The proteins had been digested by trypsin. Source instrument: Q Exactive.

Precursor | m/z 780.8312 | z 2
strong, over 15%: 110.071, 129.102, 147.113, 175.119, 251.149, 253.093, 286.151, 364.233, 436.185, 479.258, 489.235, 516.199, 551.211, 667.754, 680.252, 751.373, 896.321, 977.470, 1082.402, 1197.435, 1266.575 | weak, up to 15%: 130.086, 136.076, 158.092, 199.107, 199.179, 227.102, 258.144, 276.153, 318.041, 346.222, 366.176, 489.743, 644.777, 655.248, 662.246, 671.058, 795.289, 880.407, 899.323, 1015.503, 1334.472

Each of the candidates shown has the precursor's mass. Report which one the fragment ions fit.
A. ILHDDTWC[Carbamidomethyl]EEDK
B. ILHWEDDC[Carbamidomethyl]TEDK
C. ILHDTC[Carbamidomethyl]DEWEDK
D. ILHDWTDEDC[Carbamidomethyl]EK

D = ILHDWTDEDC[Carbamidomethyl]EK. Matched fragment ions of the b and y series: 8 for A, 5 for B, 7 for C and 13 for D.

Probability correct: 0.90
Peak assignments:
* 110.071 = imm H
* 129.102 = y1-H2O
* 130.086 = y1-NH3
* 147.113 = y1
* 199.179 = a2
* 251.149 = int. LH
* 253.093 = int. HD
* 258.144 = y2-H2O
* 276.153 = y2
* 346.222 = b3-H2O
* 364.233 = b3
* 366.176 = int. LHD
* 436.185 = y3
* 479.258 = b4
* 551.211 = y4
* 662.246 = y5-H2O
* 667.754 = y10++
* 680.252 = y5
* 795.289 = y6
* 896.321 = y7
* 1082.402 = y8
* 1197.435 = y9
* 1334.472 = y10